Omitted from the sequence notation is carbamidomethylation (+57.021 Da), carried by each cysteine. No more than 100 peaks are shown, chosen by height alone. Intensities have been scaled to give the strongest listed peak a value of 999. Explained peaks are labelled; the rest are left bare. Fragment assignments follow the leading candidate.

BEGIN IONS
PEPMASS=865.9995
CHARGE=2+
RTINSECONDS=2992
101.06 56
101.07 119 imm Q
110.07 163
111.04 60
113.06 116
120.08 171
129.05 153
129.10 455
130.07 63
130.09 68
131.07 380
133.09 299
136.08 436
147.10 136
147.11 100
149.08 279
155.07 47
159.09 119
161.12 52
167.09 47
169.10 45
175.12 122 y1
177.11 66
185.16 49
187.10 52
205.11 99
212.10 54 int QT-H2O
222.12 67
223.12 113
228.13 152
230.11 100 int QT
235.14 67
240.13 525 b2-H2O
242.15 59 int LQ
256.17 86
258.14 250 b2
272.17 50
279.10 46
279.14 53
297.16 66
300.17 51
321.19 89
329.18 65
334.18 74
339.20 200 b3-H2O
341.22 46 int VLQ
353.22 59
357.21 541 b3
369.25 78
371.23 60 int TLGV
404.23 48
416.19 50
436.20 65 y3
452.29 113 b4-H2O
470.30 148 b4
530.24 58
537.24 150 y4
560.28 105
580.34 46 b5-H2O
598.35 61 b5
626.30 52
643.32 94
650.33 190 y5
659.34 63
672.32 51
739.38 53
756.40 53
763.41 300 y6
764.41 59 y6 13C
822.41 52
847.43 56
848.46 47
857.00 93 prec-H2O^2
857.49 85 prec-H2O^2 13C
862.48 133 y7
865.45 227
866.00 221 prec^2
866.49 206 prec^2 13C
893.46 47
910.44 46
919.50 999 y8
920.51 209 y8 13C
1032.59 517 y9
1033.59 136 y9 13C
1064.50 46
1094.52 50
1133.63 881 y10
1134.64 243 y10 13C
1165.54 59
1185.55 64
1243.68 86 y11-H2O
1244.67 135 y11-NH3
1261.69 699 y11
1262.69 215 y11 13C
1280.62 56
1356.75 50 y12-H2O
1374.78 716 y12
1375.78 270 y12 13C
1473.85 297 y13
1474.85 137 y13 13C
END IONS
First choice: EKVLQTLGVLLTTCR (99%)
PTMs: only the fixed ones; Explained intensity: 61%; Bond coverage: 12 of 14; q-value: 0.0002; Source protein: Nucleotide exchange factor SIL1 (SIL1, Q9H173); Measured neutral mass: 1729.984 Da

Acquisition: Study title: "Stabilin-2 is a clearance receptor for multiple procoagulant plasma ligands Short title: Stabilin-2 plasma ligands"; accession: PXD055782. The biological material was derived from Homo sapiens. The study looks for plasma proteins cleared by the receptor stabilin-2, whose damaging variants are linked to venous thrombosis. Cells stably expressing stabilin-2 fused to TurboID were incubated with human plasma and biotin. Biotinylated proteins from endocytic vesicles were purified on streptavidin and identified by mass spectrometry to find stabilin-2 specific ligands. Digestion enzyme: trypsin. Fragmentation: HCD; instrument: Q Exactive.